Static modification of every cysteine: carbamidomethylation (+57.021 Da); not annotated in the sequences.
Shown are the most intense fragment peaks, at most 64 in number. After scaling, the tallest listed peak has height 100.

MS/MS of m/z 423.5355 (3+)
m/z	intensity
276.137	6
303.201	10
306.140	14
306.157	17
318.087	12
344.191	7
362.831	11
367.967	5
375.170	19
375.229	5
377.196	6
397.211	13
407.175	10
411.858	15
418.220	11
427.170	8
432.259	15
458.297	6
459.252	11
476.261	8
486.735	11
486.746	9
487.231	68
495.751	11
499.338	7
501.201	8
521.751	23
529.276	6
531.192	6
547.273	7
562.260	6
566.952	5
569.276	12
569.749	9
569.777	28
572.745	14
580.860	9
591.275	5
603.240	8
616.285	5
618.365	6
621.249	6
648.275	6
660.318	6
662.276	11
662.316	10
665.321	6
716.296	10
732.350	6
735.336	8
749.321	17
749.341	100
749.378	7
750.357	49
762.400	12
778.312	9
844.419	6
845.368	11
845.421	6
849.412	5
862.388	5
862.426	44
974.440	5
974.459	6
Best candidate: MFQISDDERK (0.99)
Formula: C53H85N15O19S; Monoisotopic mass: 1267.5867 Da; Precursor error: -1.6 ppm; Cleavages seen: 7 of 9; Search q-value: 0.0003; Protein match: glycogen phosphorylase (NEF87_001504, A0ABY6HNY2); Residues: 1-10; Species: Candidatus Lokiarchaeum
Peaks accounted for: [(375.170, "y6++"), (407.175, "b3"), (432.259, "y3"), (486.746, "y8-H2O++"), (487.231, "y8-NH3++"), (495.751, "y8++"), (529.276, "y4-H2O"), (547.273, "y4"), (569.276, "y9++"), (662.316, "y5"), (749.341, "y6"), (844.419, "y7-H2O"), (845.421, "y7-H2O 13C"), (862.426, "y7")]

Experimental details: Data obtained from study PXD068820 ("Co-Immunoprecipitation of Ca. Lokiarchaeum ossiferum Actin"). Origin (species): Candidatus Lokiarchaeum ossiferum. Protease used: trypsin. Measurements were performed with timsTOF HT as the instrument.